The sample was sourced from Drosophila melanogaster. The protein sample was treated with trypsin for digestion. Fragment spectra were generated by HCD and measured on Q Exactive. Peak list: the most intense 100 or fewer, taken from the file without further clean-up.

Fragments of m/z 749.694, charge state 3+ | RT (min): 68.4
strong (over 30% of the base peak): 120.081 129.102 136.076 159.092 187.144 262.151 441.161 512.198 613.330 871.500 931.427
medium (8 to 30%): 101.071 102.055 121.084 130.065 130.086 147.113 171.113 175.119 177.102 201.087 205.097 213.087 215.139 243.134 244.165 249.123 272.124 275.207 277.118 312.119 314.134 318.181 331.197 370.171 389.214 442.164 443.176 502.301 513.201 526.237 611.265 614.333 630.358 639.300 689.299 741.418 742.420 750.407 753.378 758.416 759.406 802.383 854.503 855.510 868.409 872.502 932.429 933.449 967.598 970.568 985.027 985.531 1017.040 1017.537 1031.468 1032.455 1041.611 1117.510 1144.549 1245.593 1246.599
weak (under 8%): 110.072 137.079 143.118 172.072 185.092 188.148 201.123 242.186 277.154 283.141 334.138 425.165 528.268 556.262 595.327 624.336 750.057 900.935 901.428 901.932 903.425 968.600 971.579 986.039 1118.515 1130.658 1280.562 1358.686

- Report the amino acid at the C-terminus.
  K = lysine.

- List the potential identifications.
  LGFEPDTELTIYDEYADKK (prob. 0.99)

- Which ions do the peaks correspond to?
  102.06 Imm-E; 120.08 Imm-F; 121.08 Imm-F 13C; 129.10 y1-H2O; 130.09 y1-NH3; 136.08 Imm-Y; 137.08 Imm-Y 13C; 143.12 a2; 147.11 y1; 171.11 b2; 275.21 y2; 314.13 PDT internal; 318.18 b3; 334.14 GFE internal; 443.18 EPDT internal; 556.26 PDTEL internal; 624.34 y5; 753.38 y6; 868.41 y7; 900.94 y15++; 901.43 y15++ 13C; 901.93 y15++ 13C2; 1031.47 y8; 1144.55 y9; 1245.59 y10; 1246.60 y10 13C; 1358.69 y11